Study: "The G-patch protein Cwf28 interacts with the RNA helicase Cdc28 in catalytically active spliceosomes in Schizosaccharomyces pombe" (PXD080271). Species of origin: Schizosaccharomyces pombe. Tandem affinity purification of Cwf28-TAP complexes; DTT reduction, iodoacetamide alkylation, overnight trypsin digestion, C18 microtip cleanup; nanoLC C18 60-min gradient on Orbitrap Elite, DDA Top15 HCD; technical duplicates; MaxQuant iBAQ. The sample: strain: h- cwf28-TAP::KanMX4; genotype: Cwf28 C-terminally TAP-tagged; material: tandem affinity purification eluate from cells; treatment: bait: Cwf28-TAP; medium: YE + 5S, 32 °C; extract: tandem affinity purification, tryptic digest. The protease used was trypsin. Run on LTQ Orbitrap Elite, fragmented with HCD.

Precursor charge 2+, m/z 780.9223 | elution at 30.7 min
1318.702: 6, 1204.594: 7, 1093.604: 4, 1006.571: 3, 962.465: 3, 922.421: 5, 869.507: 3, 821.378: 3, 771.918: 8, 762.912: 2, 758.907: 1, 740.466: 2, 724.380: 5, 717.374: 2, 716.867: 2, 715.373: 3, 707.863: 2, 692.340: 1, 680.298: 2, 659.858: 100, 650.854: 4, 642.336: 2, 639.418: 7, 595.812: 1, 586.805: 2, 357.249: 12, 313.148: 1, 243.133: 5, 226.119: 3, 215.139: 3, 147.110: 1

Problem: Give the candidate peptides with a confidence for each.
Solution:
1. IEPQSHETPGKPLK (99%)

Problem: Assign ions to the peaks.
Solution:
147.11: y1
215.14: a2
226.12: int. PQ
243.13: b2
313.15: int. PQS
357.25: y3
639.42: y6
650.85: y12-H2O(2+)
659.86: y12(2+)
680.30: int. PQSHET
692.34: b6
707.86: b13(2+)
715.37: y13-H2O(2+)
724.38: y13(2+)
740.47: y7
771.92: precursor-H2O(2+)
821.38: b7
869.51: y8
922.42: b8
1006.57: y9
1093.60: y10
1204.59: b11
1318.70: y12

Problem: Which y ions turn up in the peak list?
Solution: y1, y3, y6, y7, y8, y9, y10, y12 and y13.

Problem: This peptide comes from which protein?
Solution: Pre-mRNA-splicing factor ATP-dependent RNA helicase-like protein cdc28 (cdc28, Q10752), residues 101 to 114.

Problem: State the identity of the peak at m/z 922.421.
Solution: m/z 922.421 is assigned as b8, that is, the first 8 residues (IEPQSHET), charge 1+.